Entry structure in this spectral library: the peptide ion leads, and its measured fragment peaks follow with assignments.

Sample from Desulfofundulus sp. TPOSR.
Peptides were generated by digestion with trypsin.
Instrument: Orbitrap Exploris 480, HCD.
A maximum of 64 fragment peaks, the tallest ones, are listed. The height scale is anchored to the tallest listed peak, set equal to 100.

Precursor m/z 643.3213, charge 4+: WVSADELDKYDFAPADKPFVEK
BEGIN PEAKS
1255.548	13.9%
1184.519	12.5%
1073.598	6.7%
1064.018	7.7% = y18^2
1037.448	22.3%
1030.562	82.2% = y9
942.484	9.5%
933.508	19.3% = y8
906.584	12.6%
885.451	17.2% = y15^2
884.453	9.8%
863.461	8.3%
862.470	17.0% = y7
795.736	9.0%
795.391	6.7% = y21^3
763.888	9.3% = y13^2
762.370	29.2% = y20^3
755.401	12.7%
747.442	11.7% = y6
740.333	9.3%
710.025	7.5%
682.352	6.7% = y12^2
656.351	6.4%
639.812	7.8%
639.570	18.2% = parent-NH3^4 M+2
639.319	18.1% = parent-NH3^4 M+1
639.065	13.4% = parent-NH3^4
625.306	10.1%
619.348	36.3% = y5
615.328	8.0%
592.288	8.8%
551.305	9.3% = y10^2
542.227	6.5%
519.230	6.5%
515.784	100.0% = y9^2
453.795	11.4%
403.150	7.2% = internal-SADE
286.157	16.3% = b2
284.127	11.8% = internal-PAD
274.104	6.7% = internal-SAD
269.131	10.8%
258.162	92.1% = a2
245.078	7.0% = internal-DE
244.131	7.9% = internal-DK
241.135	46.0%
226.121	7.8%
213.140	11.4%
187.088	9.8%
186.129	13.3%
185.166	8.6%
175.120	6.6%
170.061	40.0%
169.098	7.1% = internal-AP
159.093	59.0% = immonium W
159.077	11.5% = internal-SA
147.113	21.4% = y1
136.076	10.4% = immonium Y
132.082	18.9%
131.082	17.4% = internal-SA-CO
130.087	8.4% = y1-NH3
130.066	17.4% = y2-NH3^2
129.103	36.1% = y1-H2O
120.081	53.2% = immonium F
110.071	17.9%
END PEAKS
Match confidence: high, 99%

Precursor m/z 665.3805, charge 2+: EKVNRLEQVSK
BEGIN PEAKS
1202.642	3.8%
1201.664	10.1%
1183.647	22.8% = b10
1165.639	10.8% = b10-H2O
1155.650	3.1% = a10
1096.615	65.4% = b9
1078.605	7.0% = b9-H2O
1072.614	24.6% = y9
1068.621	32.8% = a9
1055.588	3.9% = y9-NH3
1050.626	3.0%
997.547	33.0% = b8
980.527	3.5% = b8-NH3
979.529	3.3% = b8-H2O
973.543	16.3% = y8
969.558	4.2% = a8
956.521	6.2% = y8-NH3
926.515	3.4%
869.490	30.3% = b7
859.495	3.3% = y7
851.480	5.5% = b7-H2O
740.427	9.2%
703.410	3.8%
657.015	4.1%
656.375	100.0% = parent-H2O^2
648.361	6.6%
647.871	12.5%
647.367	5.7%
627.358	9.1% = b5
601.828	3.1%
601.338	11.6%
600.858	31.2% = y10^2
592.328	22.1% = b10^2
590.317	3.7% = y5
583.322	11.3% = b10-H2O^2
578.332	3.3%
548.811	16.9% = b9^2
542.795	5.8%
539.806	11.7% = b9-H2O^2
536.814	10.5% = y9^2
534.813	17.3%
533.786	5.5%
531.292	3.2%
527.803	4.1% = y9-H2O^2
525.810	11.4%
499.277	24.3% = b8^2
490.271	17.9% = b8-H2O^2
485.284	4.4%
481.761	6.3%
472.756	3.1%
461.274	14.0% = y4
444.252	5.9% = y4-NH3
443.261	4.9% = y4-H2O
434.754	3.8%
357.216	7.3% = b3
339.206	3.4% = b3-H2O
333.214	20.5% = y3
240.135	21.2% = b2-H2O
234.146	75.8% = y2
216.135	13.5% = y2-H2O
147.113	27.4% = y1
130.087	12.9% = y1-NH3
129.103	43.7% = y1-H2O
101.072	3.7% = immonium Q
END PEAKS
Match confidence: high, 99%

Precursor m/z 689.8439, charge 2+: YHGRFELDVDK
BEGIN PEAKS
1250.608	12.5%
1232.574	41.8% = b10
1141.564	15.5%
1117.561	21.2% = b9
1079.556	10.3%
1078.569	23.4% = y9
1019.469	38.4%
1018.479	100.0% = b8
932.438	17.3%
903.460	9.7% = b7
855.426	7.9%
790.378	14.0% = b6
681.339	32.5% = parent-NH3^2
680.862	13.4%
674.952	7.4%
673.329	29.3%
672.330	24.1%
628.278	7.0%
626.218	8.7%
616.796	20.3% = b10^2
608.315	22.4% = y10^2
599.792	12.9% = y10-NH3^2
599.282	7.1%
559.777	8.7%
555.308	23.4%
535.261	10.8%
509.746	31.2% = b8^2
492.229	11.2%
476.238	7.9% = y4
463.194	11.7%
361.212	28.1% = y3
302.598	7.0%
301.132	29.8% = b2
262.140	49.6% = y2
260.144	7.2%
246.157	12.9%
226.121	7.1%
166.062	9.3%
164.253	6.1%
147.114	47.0% = y1
136.077	9.8% = immonium Y
130.088	19.6% = y1-NH3
130.066	6.6%
129.103	40.2% = y1-H2O
120.082	8.6% = immonium F
110.072	13.5% = immonium H
END PEAKS
Match confidence: high, 99%

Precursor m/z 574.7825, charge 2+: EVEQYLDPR
BEGIN PEAKS
1035.499	2.1%
963.462	6.1%
946.465	4.2%
920.450	14.8% = y7
903.462	5.8%
889.476	2.2%
888.497	3.9%
888.299	2.5%
809.385	2.5%
791.406	9.1% = y6
774.371	2.1%
762.407	6.1%
760.425	4.3%
741.375	3.5%
722.369	6.7%
694.355	2.2%
692.847	3.3%
663.350	13.4% = y5
650.312	2.5%
649.317	14.8%
631.283	2.7%
618.335	2.6%
607.340	3.7%
588.383	4.2%
559.143	2.3%
536.309	3.0%
500.286	5.4% = y4
494.586	2.3%
493.271	15.3%
473.736	9.0%
468.212	5.6% = b4-H2O
467.227	3.1%
459.721	3.7%
403.162	2.7%
387.203	6.1% = y3
373.222	2.6%
357.179	2.9% = internal-VEQ
340.151	5.5% = b3-H2O
272.173	100.0% = y2
270.161	2.1%
258.110	8.6% = internal-EQ
246.158	4.7%
240.099	5.8% = internal-EQ-H2O
229.119	6.7% = b2
226.119	2.2%
224.042	4.2%
218.153	2.1%
211.108	9.0% = b2-H2O
201.124	24.0% = a2
185.166	3.2%
185.129	5.2%
183.113	9.9%
175.120	9.3% = y1
175.088	4.5%
157.134	8.9%
147.114	3.5%
136.076	8.8% = immonium Y
130.087	2.5%
129.103	8.8%
129.067	2.5%
120.081	4.4%
110.072	2.5%
102.055	9.8% = a1
101.071	4.0% = immonium Q
END PEAKS
Match confidence: fairly high, 90%